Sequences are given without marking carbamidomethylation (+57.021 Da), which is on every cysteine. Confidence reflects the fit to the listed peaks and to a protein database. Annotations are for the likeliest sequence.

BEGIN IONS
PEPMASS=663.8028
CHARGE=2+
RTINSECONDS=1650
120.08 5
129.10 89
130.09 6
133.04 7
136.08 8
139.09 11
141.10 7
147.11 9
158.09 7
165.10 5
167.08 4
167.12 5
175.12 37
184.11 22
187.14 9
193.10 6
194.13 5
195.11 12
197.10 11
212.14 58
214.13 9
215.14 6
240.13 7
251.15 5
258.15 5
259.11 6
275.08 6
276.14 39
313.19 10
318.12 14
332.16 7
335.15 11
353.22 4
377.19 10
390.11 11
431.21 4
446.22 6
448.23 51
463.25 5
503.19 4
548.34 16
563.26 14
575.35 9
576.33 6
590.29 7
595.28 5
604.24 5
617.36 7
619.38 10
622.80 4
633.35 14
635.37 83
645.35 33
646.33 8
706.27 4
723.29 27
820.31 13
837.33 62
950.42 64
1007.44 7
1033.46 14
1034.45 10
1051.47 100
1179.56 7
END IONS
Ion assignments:
175.12,y1 +R
335.15,y2 +C
448.23,y3 +I
563.26,y4 +D
723.29,y5 +C
837.33,y6 +N
950.42,y7 +L
1051.47,y8 +T
1179.56,y9 +K
590.29,y9(2+)
276.14,b2 +M(ox)K
377.19,b3 +T
158.09,y1-17
318.12,y2-17
431.21,y3-17
706.27,y5-17
820.31,y6-17
1033.46,y8-18
1034.45,y8-17
212.14,b2-64
259.11,b2-17
313.19,b3-64
275.08,int NC
390.11,int NCD
503.19,int LNCD
133.04,immonium C(cam)
Sequence: M(ox)KTLNCDICR (99%)
Modified residues: oxidation on M1
Molecular formula: C51H91N17O18S3
Cleavages seen: 9 of 9
Protein's organism: Treponema denticola
Precursor neutral mass: 1325.591 Da
Residues the ladder does not order: none

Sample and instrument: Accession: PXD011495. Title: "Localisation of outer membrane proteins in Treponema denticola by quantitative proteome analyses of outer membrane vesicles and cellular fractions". Origin (species): Treponema denticola ATCC 35405. Sample details: strain: ATCC 35405. Proteolysis: trypsin. For these measurements the instrument was Q Exactive.